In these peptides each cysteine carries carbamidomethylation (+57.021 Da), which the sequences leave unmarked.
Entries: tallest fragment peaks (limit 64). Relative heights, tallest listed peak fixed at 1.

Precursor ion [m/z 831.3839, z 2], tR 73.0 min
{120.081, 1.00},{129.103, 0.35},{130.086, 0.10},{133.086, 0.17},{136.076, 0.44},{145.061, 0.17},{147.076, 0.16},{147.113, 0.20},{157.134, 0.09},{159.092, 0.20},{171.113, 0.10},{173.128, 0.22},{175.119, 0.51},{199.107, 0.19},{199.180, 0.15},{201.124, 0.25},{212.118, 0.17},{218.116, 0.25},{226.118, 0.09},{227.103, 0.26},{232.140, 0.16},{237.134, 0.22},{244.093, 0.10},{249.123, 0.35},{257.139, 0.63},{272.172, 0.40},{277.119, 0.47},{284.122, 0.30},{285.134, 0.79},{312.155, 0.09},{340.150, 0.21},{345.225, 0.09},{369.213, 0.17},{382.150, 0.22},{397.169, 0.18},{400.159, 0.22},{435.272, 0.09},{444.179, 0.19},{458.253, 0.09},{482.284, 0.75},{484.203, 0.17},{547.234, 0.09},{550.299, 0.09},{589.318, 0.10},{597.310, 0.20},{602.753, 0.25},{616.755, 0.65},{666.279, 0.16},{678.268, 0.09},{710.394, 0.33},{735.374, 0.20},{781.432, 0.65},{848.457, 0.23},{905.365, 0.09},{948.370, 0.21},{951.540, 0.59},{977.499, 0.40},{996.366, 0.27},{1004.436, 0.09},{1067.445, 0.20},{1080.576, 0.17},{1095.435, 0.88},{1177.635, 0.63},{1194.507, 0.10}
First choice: HFDFMGTCVHVLAQ
Certainty: near certain
Error: +2.5 ppm
Backbone bonds with an ion: 9 of 13
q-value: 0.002
Organism: Mus musculus
Fragment ions:
{120.081, 1.00} <imm F>,{129.103, 0.35} <unassigned>,{130.086, 0.10} <unassigned>,{133.086, 0.17} <unassigned>,{136.076, 0.44} <unassigned>,{145.061, 0.17} <unassigned>,{147.076, 0.16} <y1>,{147.113, 0.20} <unassigned>,{157.134, 0.09} <unassigned>,{159.092, 0.20} <unassigned>,{171.113, 0.10} <unassigned>,{173.128, 0.22} <unassigned>,{175.119, 0.51} <unassigned>,{199.107, 0.19} <unassigned>,{199.180, 0.15} <unassigned>,{201.124, 0.25} <unassigned>,{212.118, 0.17} <unassigned>,{218.116, 0.25} <unassigned>,{226.118, 0.09} <unassigned>,{227.103, 0.26} <unassigned>,{232.140, 0.16} <unassigned>,{237.134, 0.22} <unassigned>,{244.093, 0.10} <unassigned>,{249.123, 0.35} <unassigned>,{257.139, 0.63} <a2>,{272.172, 0.40} <unassigned>,{277.119, 0.47} <unassigned>,{284.122, 0.30} <unassigned>,{285.134, 0.79} <b2>,{312.155, 0.09} <unassigned>,{340.150, 0.21} <unassigned>,{345.225, 0.09} <unassigned>,{369.213, 0.17} <unassigned>,{382.150, 0.22} <b3-H2O>,{397.169, 0.18} <unassigned>,{400.159, 0.22} <b3>,{435.272, 0.09} <unassigned>,{444.179, 0.19} <unassigned>,{458.253, 0.09} <unassigned>,{482.284, 0.75} <unassigned>,{484.203, 0.17} <unassigned>,{547.234, 0.09} <b4>,{550.299, 0.09} <y5-NH3>,{589.318, 0.10} <unassigned>,{597.310, 0.20} <unassigned>,{602.753, 0.25} <unassigned>,{616.755, 0.65} <b10++>,{666.279, 0.16} <b11++>,{678.268, 0.09} <b5>,{710.394, 0.33} <unassigned>,{735.374, 0.20} <unassigned>,{781.432, 0.65} <unassigned>,{848.457, 0.23} <unassigned>,{905.365, 0.09} <unassigned>,{948.370, 0.21} <unassigned>,{951.540, 0.59} <unassigned>,{977.499, 0.40} <unassigned>,{996.366, 0.27} <b8>,{1004.436, 0.09} <unassigned>,{1067.445, 0.20} <a9>,{1080.576, 0.17} <unassigned>,{1095.435, 0.88} <b9>,{1177.635, 0.63} <unassigned>,{1194.507, 0.10} <unassigned>

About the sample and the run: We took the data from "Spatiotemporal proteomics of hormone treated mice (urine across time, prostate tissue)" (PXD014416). The sample was taken from Mus musculus. Recorded for this sample: material: prostate; treatment: untreated; time: 8 weeks. The proteins had been digested by trypsin. The instrument in this experiment was Q Exactive; ions were fragmented by HCD.